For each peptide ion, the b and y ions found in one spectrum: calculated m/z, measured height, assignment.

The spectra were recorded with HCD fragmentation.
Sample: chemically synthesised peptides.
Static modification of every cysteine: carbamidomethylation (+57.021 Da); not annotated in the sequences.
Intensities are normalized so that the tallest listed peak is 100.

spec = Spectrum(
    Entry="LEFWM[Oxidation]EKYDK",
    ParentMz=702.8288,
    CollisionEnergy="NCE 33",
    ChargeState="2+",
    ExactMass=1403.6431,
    mzs=np.array([1162.524,243.134,1015.455,1291.566,390.202,508.231,581.766,147.113]),
    intensities=np.array([100.0,95.5,83.7,15.4,15.2,1.0,0.9,0.6]),
    assignment=["y8","b2","y7","y9","b3","y7^2+","y8^2+","y1"]
)

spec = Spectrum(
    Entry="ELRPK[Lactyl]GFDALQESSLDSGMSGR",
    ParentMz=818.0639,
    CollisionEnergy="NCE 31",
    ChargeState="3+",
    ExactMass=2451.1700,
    mzs=np.array([175.119,243.134,508.264,996.441,1199.642,543.783,594.266,709.293,909.409,822.377,1125.484,1253.543,455.208,507.234,1086.558,1015.521,1001.989,728.875,319.172,664.354,753.425,815.907,232.140,627.275,1366.627,600.325,900.494,1027.478,1327.700]),
    intensities=np.array([100.0,62.0,55.8,51.7,46.5,45.1,42.4,41.5,37.4,31.8,30.2,24.2,21.8,21.4,20.9,19.8,15.6,13.7,13.3,10.6,10.6,9.1,5.9,3.2,2.9,2.8,2.2,1.7,1.7]),
    assignment=["y1","b2","b8^2+","y10","b10","b9^2+","y6","y7","y9","y8","y11","y12","y9^2+","y5","b9","b8","b18^2+","b12^2+","y3","b11^2+","b6","b14^2+","y2","y12^2+","y13","b10^2+","b7","y19^2+","b11"]
)

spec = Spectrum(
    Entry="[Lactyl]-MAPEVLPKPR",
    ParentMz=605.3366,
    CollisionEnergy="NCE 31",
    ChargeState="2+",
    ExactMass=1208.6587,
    mzs=np.array([468.287,497.319,204.069,935.567,610.404,175.119,709.472,272.172,503.806,275.106,838.515,501.201,713.354,600.270,355.240,372.159,1006.604,419.761,518.281,305.705,469.754]),
    intensities=np.array([100.0,78.4,53.8,45.1,33.1,30.0,22.9,17.7,14.3,12.9,12.8,7.5,5.9,4.7,4.0,2.3,2.1,1.5,0.9,0.8,0.6]),
    assignment=["y8^2+","y4","b1","y8","y5","y1","y6","y2","y9^2+","b2","y7","b4","b6","b5","y6^2+","b3","y9","y7^2+","b9^2+","y5^2+","b8^2+"]
)

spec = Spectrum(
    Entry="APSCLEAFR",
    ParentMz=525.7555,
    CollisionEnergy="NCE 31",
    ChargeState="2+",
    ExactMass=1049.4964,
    mzs=np.array([882.414,175.119,490.237,795.382,635.351,169.097,522.267,393.224,256.129,322.187,979.467,318.179,416.160,729.324,876.392]),
    intensities=np.array([100.0,92.8,76.9,59.4,39.5,38.5,33.7,22.9,18.2,15.8,10.9,10.0,8.9,6.3,1.3]),
    assignment=["y7","y1","y8^2+","y6","y5","b2","y4","y3","b3","y2","y8","y5^2+","b4","b7","b8"]
)

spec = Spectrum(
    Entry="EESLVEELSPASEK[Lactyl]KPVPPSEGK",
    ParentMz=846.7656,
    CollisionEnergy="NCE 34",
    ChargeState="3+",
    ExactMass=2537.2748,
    mzs=np.array([614.314,147.113,805.425,259.092,517.262,810.436,1040.544,346.124,761.909,204.134]),
    intensities=np.array([100.0,35.8,32.9,32.3,30.9,25.7,22.6,22.5,14.8,14.3]),
    assignment=["y6","y1","y15^2+","b2","y5","y8","y19^2+","b3","y14^2+","y2"]
)

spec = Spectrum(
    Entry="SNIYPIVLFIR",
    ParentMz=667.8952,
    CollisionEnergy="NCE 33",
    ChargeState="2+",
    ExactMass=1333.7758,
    mzs=np.array([857.561,202.082,1020.624,315.166,647.424,175.119,1133.708,760.508,548.355,429.284,787.435,688.366,435.271,575.282,288.203,478.230]),
    intensities=np.array([100.0,72.0,35.9,28.0,11.2,8.4,6.7,6.2,4.1,3.5,3.3,3.3,2.6,1.9,1.3,0.9]),
    assignment=["y7","b2","y8","b3","y5","y1","y9","y6","y4","y7^2+","b7","b6","y3","b5","y2","b4"]
)

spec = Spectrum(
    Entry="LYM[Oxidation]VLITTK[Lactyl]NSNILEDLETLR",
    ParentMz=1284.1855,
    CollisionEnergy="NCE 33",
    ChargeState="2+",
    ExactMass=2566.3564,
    mzs=np.array([424.190,1818.944,631.377,523.258,1416.733,175.119,636.343,1616.849,746.404,988.531,1932.028,389.251,1717.897,1302.690,1215.658,277.155,875.447,288.203,1101.615,749.427,518.293]),
    intensities=np.array([100.0,82.4,70.2,58.1,51.2,41.1,38.7,31.8,31.1,30.5,30.3,27.7,27.5,24.7,21.2,19.4,18.1,14.6,13.0,11.5,10.0]),
    assignment=["b3","y15","y5","b4","y12","y1","b5","y13","y6","y8","y16","y3","y14","y11","y10","b2","y7","y2","y9","b6","y4"]
)

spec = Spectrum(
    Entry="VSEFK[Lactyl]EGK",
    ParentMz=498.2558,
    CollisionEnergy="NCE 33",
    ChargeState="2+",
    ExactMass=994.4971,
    mzs=np.array([896.436,680.361,809.404,533.293,333.177,187.108,204.134,147.113,340.684,316.150,448.722,405.206,663.335,267.150,463.219,849.399]),
    intensities=np.array([100.0,43.9,41.2,29.0,23.5,19.4,15.5,4.4,2.7,2.1,1.1,0.9,0.7,0.5,0.4,0.2]),
    assignment=["y7","y5","y6","y4","y3","b2","y2","y1","y5^2+","b3","y7^2+","y6^2+","b5","y4^2+","b4","b7"]
)

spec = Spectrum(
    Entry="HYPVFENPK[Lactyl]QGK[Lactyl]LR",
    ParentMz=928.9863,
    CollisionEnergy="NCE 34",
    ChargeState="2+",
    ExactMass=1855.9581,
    mzs=np.array([1556.843,301.130,970.568,1084.611,1360.722,1213.654,175.119,1459.790,545.341,288.203,497.251,778.925,1719.906,673.399]),
    intensities=np.array([100.0,59.2,21.1,14.6,14.0,11.8,7.3,6.5,3.3,2.8,2.5,2.5,2.4,2.3]),
    assignment=["y12","b2","y7","y8","y10","y9","y1","y11","y4","y2","b4","y12^2+","y13","y5"]
)

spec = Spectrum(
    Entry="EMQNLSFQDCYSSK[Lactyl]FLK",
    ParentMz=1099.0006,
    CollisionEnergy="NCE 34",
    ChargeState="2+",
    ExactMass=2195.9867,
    mzs=np.array([781.445,407.265,147.113,607.381,694.413,389.149,944.509,503.192,260.197,616.276,261.090]),
    intensities=np.array([100.0,90.0,76.0,69.2,60.2,53.5,48.5,47.4,47.3,38.3,28.6]),
    assignment=["y6","y3","y1","y4","y5","b3","y7","b4","y2","b5","b2"]
)

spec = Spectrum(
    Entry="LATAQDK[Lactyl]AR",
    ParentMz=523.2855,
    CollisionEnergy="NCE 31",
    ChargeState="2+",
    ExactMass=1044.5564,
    mzs=np.array([861.442,689.358,185.128,760.395,561.299,175.119,932.480,446.272,345.182,286.176,246.156,380.701,431.225,357.213,466.743,600.299,485.272]),
    intensities=np.array([100.0,99.1,72.7,68.0,56.1,39.7,28.0,27.7,23.7,19.1,13.0,9.8,9.2,3.8,2.7,1.0,0.7]),
    assignment=["y7","y5","b2","y6","y4","y1","y8","y3","y5^2+","b3","y2","y6^2+","y7^2+","b4","y8^2+","b6","b5"]
)

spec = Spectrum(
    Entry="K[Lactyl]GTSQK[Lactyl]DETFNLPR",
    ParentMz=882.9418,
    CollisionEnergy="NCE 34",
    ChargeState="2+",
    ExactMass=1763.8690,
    mzs=np.array([1191.600,991.484,272.172,359.193,1406.691,876.457,258.145,747.415,1319.659,646.367,499.299,1507.739,1564.760,385.256,175.119,574.283,774.399,446.225,889.426,1018.469,1493.712,754.373,660.333,596.304,1119.516]),
    intensities=np.array([100.0,97.9,83.8,54.6,54.3,51.2,44.0,42.7,35.1,28.8,24.1,23.6,23.6,21.0,19.4,9.9,6.9,6.4,4.5,3.4,2.4,2.3,2.0,1.7,1.7]),
    assignment=["y9","y8","y2","b3","y11","y7","b2","y6","y10","y5","y4","y12","y13","y3","y1","b5","b6","b4","b7","b8","b12","y12^2+","y10^2+","y9^2+","b9"]
)